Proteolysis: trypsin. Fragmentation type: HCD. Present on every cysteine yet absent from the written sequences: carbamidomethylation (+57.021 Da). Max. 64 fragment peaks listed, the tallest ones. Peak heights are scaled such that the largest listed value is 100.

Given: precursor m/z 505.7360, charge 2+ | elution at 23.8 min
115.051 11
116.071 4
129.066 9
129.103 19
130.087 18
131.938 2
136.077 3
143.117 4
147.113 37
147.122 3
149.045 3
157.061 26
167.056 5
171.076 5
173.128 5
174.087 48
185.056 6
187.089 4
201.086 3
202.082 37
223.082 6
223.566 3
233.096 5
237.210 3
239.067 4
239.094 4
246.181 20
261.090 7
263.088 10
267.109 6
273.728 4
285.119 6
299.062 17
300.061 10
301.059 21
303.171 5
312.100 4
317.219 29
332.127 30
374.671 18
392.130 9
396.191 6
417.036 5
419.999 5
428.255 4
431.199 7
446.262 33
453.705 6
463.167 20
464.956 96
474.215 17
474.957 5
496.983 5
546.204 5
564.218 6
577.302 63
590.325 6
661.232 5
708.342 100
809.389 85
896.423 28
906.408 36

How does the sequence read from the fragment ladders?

Converting the precursor at m/z 505.7360 (2+) to neutral mass gives 1009.457 Da.

y ions: C-terminus first, starting mass water plus a proton (19.018):
y1 147.113: +128.095 = K
y2 246.181: +99.068 = V
y3 317.219: +71.038 = A
y4 446.262: +129.043 = a mass that would fit E
y5 577.302: +131.040 = M
y6 708.342: +131.040 = M
y7 809.389: +101.047 = T
y8 896.423: +87.034 = S
Remainder from the last y ion to MH+: 114.04 = N

From these steps alone: NSTMM[129.043]AVK.

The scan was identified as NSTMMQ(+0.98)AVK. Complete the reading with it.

- Q(+0.98): calculated 129.043, observed 129.043
Calculated mass 1009.457 Da; observed 1009.457 Da.

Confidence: 0.99
Fragment ions: 708.34 [y6]; 809.39 [y7]; 577.30 [y5]; 174.09 [a2]; 147.11 [y1]; 202.08 [b2]; 446.26 [y4]; 332.13 [MQ(+0.98)A internal]; 317.22 [y3]; 896.42 [y8]; 463.17 [MMQ(+0.98)A internal]; 246.18 [y2]; 129.10 [y1-H2O]; 130.09 [y1-NH3]; 263.09 [MM internal]; 392.13 [MMQ(+0.98) internal]; 431.20 [MQ(+0.98)AV internal]; 261.09 [MQ(+0.98) internal]; 285.12 [b3-H2O]; 396.19 [y7-H2O++]; 185.06 [b2-NH3]; 233.10 [TM internal]; 201.09 [Q(+0.98)A internal]